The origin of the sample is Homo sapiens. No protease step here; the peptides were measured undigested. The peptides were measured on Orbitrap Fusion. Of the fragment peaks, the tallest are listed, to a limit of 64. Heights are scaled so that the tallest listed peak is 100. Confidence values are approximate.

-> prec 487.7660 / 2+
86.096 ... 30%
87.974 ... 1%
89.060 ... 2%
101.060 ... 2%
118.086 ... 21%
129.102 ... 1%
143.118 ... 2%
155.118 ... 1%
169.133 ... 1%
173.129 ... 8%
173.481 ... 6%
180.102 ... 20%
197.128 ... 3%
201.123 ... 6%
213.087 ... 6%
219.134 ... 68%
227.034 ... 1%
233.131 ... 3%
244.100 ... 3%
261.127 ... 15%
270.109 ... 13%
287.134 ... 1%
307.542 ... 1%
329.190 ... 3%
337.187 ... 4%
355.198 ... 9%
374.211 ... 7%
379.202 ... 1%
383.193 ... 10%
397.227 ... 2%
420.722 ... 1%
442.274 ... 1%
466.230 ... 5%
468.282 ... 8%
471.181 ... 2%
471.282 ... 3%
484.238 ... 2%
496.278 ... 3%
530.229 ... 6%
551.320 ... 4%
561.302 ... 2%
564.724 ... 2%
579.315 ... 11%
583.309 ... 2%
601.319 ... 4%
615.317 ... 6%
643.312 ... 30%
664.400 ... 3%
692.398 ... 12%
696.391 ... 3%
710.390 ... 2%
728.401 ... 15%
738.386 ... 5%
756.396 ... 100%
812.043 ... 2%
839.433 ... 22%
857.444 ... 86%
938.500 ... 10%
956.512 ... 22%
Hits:
1. LM[Oxidation]LPDGITV (0.99)
Chemical formula: C43H75N9O14S
Calculated monoisotopic mass: 973.5154 Da
Bond coverage: 5 of 8
Species: Homo sapiens
Residues the ladder does not order: L1-M2, P4-G6
Assignments:
86.096 ... 30% (imm. L/I)
87.974 ... 1% (?)
89.060 ... 2% (?)
101.060 ... 2% (?)
118.086 ... 21% (y1+)
129.102 ... 1% (?)
143.118 ... 2% (?)
155.118 ... 1% (?)
169.133 ... 1% (?)
173.129 ... 8% (?)
173.481 ... 6% (?)
180.102 ... 20% (?)
197.128 ... 3% (b2-CH4SO+)
201.123 ... 6% (y2-H2O+)
213.087 ... 6% (int PD)
219.134 ... 68% (y2+)
227.034 ... 1% (?)
233.131 ... 3% (a2+)
244.100 ... 3% (?)
261.127 ... 15% (b2+)
270.109 ... 13% (int PDG)
287.134 ... 1% (?)
307.542 ... 1% (?)
329.190 ... 3% (?)
337.187 ... 4% (?)
355.198 ... 9% (?)
374.211 ... 7% (b3+)
379.202 ... 1% (?)
383.193 ... 10% (int LPDG)
397.227 ... 2% (?)
420.722 ... 1% (?)
442.274 ... 1% (?)
466.230 ... 5% (?)
468.282 ... 8% (?)
471.181 ... 2% (?)
471.282 ... 3% (?)
484.238 ... 2% (int PDGIT)
496.278 ... 3% (?)
530.229 ... 6% (?)
551.320 ... 4% (?)
561.302 ... 2% (?)
564.724 ... 2% (?)
579.315 ... 11% (b6-CH4SO+)
583.309 ... 2% (y6-H2O+)
601.319 ... 4% (y6+)
615.317 ... 6% (a6+)
643.312 ... 30% (b6+)
664.400 ... 3% (?)
692.398 ... 12% (b7-CH4SO+)
696.391 ... 3% (y7-H2O+)
710.390 ... 2% (?)
728.401 ... 15% (a7+)
738.386 ... 5% (b7-H2O+)
756.396 ... 100% (b7+)
812.043 ... 2% (?)
839.433 ... 22% (b8-H2O+)
857.444 ... 86% (b8+)
938.500 ... 10% (?)
956.512 ... 22% (?)